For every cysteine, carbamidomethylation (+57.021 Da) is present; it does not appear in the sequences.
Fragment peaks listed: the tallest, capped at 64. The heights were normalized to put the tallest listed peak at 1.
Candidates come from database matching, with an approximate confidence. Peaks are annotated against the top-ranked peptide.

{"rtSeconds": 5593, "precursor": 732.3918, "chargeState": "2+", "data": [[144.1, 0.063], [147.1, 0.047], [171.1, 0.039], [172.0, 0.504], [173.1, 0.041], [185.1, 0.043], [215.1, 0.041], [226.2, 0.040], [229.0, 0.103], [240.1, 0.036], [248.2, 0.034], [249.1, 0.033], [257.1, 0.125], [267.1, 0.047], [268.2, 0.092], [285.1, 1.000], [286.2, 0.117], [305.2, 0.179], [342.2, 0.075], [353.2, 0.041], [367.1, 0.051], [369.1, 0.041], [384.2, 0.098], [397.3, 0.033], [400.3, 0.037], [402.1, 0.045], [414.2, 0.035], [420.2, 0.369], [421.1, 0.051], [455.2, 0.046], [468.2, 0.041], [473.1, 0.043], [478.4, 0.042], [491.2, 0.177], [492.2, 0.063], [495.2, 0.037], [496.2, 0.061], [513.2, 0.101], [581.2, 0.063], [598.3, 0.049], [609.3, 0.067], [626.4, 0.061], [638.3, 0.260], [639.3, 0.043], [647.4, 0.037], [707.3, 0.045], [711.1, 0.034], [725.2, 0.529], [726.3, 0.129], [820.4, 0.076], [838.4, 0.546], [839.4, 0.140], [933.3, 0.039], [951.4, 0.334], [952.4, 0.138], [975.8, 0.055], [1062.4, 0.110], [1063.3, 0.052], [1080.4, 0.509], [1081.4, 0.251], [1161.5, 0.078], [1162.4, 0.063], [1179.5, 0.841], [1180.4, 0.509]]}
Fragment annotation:
  147.1 y1
  248.2 y2
  305.2 y3
  420.2 y4
  491.2 y5
  638.3 y6
  725.2 y7
  838.4 y8
  951.4 y9
  1080.4 y10
  1179.5 y11
  172.0 b2
  285.1 b3
  384.2 b4
  513.2 b5
  626.4 b6
  402.1 y4-18
  473.1 y5-18
  707.3 y7-18
  820.4 y8-18
  1062.4 y10-18
  1161.5 y11-18
  267.1 b3-18
  268.2 b3-17
  367.1 b4-17
  495.2 b5-18
  496.2 b5-17
  609.3 b6-17
  144.1 a2
  257.1 a3
  598.3 a6
  421.1 y4 iso1
  492.2 y5 iso1
  639.3 y6 iso1
  726.3 y7 iso1
  839.4 y8 iso1
  952.4 y9 iso1
  1063.3 y10-18 iso1
  1081.4 y10 iso1
  1162.4 y11-18 iso1
  1180.4 y11 iso1
What it could be:
  NGIVELLSFAN[Deamidated]GTK - confident
Theoretical neutral mass: 1462.7668 Da
Error: +1.6 ppm
Explained intensity: 88%
Protein: Asp23/Gls24 family envelope stress response protein (HMPREF0389_00869, D6GQ94)
Position in protein: 42-55
Protein's organism: Filifactor alocis
Neutral mass: 1462.769 Da

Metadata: Organism: Filifactor alocis. Sample conditions: material: cells; medium: fastidious anaerobe agar; time: 3 days; extract: tryptic digest (PreOmics iST). Digested with trypsin. Fragmentation by HCD; spectra measured on Orbitrap Fusion. Fragment tolerance: 0.5 m/z.